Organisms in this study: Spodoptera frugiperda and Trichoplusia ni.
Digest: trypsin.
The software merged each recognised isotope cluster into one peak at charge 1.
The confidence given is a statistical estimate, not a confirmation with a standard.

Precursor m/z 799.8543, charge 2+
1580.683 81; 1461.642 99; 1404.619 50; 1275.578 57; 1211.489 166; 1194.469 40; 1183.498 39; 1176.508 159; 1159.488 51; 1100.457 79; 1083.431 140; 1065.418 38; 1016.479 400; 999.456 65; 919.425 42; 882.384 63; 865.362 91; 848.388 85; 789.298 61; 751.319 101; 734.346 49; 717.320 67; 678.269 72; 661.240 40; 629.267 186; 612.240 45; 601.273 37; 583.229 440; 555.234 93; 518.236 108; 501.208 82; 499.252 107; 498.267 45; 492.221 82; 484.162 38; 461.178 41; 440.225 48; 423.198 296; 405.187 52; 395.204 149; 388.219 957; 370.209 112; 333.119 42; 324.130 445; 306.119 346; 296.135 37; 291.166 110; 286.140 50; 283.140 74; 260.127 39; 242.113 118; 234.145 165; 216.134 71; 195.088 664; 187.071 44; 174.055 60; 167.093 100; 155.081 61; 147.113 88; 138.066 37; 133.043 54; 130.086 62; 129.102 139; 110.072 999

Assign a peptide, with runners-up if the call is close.
HGEVC[+57.0215]PANW[+31.9898]QPGSK, 0.90

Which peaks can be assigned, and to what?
[(110.07, "imm H"), (388.22, "y4"), (195.09, "b2"), (324.13, "b3"), (583.23, "b5"), (1016.48, "y9"), (306.12, "b3-H2O"), (423.20, "b4"), (629.27, "internal PANW[+31.9898]Q"), (1211.49, "b10"), (234.15, "y2"), (1176.51, "y10"), (395.20, "a4"), (1083.43, "b9"), (129.10, "y1-H2O"), (242.11, "internal PGS"), (370.21, "y4-H2O"), (291.17, "y3"), (499.25, "y5-NH3"), (751.32, "b7"), (167.09, "a2"), (1461.64, "y13"), (555.23, "a5"), (865.36, "b8"), (147.11, "y1"), (848.39, "y7"), (501.21, "internal PANW[+31.9898]"), (283.14, "internal PAN"), (216.13, "y2-H2O"), (717.32, "y6-NH3"), (999.46, "y9-NH3"), (130.09, "y1-NH3"), (155.08, "internal PG"), (1275.58, "y11"), (133.04, "imm C(cam)"), (405.19, "b4-H2O"), (1159.49, "y10-NH3"), (1404.62, "y12"), (286.14, "internal GEV"), (734.35, "y6"), (498.27, "y5-H2O"), (187.07, "internal GE"), (333.12, "internal NW[+31.9898]"), (919.43, "y8"), (461.18, "internal NW[+31.9898]Q"), (1194.47, "b10-NH3"), (1183.50, "a10"), (1065.42, "b9-H2O"), (296.14, "a3")]

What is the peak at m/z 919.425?
m/z 919.425 is labelled y8, which refers to the last 8 residues (ANWQPGSK), charge 1+.

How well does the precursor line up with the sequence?
m/z calculated: 799.8544. Resulting error: -0.2 ppm.